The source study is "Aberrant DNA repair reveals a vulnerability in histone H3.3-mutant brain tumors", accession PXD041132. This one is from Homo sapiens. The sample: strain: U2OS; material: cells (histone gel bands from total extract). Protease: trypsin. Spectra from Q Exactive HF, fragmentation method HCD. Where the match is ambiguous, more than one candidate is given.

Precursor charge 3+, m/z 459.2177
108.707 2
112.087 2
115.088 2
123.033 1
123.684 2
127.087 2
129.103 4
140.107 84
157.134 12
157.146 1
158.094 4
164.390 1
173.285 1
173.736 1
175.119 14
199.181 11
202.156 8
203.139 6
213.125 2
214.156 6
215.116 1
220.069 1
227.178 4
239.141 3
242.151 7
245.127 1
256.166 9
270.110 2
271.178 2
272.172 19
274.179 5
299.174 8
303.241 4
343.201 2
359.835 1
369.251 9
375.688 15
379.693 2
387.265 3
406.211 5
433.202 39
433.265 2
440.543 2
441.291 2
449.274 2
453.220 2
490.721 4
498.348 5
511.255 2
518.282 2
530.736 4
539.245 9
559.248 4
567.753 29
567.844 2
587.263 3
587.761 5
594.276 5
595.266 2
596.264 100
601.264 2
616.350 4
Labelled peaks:
175.119: y1
406.211: y4
594.276: y6
375.688: y7^2
433.202: y8^2
490.721: y9^2
539.245: y10^2
567.753: y11^2
596.264: y12^2
242.151: b2
299.174: b3
511.255: b5
601.264: b12^2
158.094: y1-NH3
245.127: y2-NH3
530.736: y10-NH3^2
559.248: y11-NH3^2
587.263: y12-H2O^2
157.134: a1
214.156: a2
271.178: a3
453.220: parent-H2O^3
270.110: int GPD
112.087: imm. R-NH3
Best match: K(prop)GGPDDRGMGSSR (likely) / (prop)-KGGPDDRGMGSSR (long shot)
The doubt is over which residue is modified.
From protein: Eukaryotic translation initiation factor 4H (EIF4H, Q15056)
Protein's organism: Homo sapiens